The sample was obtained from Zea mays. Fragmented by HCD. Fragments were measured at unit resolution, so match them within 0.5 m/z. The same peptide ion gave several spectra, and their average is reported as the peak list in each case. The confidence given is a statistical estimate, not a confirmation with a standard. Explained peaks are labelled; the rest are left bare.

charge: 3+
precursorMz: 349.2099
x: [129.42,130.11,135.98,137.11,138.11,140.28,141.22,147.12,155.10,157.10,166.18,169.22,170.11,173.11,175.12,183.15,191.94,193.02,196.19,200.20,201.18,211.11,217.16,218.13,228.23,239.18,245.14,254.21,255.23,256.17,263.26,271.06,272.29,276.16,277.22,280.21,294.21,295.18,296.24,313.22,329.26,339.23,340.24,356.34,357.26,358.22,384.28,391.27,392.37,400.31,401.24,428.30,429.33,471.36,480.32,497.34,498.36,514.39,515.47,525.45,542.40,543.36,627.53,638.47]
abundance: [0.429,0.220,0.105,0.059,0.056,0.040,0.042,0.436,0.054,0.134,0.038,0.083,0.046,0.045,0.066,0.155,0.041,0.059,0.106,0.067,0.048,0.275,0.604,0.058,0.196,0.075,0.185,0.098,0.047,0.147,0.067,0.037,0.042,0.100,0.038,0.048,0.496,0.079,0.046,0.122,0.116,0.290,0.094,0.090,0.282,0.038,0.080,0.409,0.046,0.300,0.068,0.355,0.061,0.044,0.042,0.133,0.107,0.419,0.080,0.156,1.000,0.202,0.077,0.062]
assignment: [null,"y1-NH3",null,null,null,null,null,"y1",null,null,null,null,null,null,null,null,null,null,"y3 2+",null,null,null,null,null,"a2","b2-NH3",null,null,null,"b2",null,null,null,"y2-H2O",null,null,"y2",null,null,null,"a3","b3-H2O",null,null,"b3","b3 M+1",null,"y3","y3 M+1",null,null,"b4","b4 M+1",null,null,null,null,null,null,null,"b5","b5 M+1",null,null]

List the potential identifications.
{"RVTANLPFK": 0.99}

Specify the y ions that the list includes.
y1, y2 and y3.

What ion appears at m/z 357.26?
At m/z 357.26 the ion is b3, which denotes the first 3 residues (RVT), charge 1+.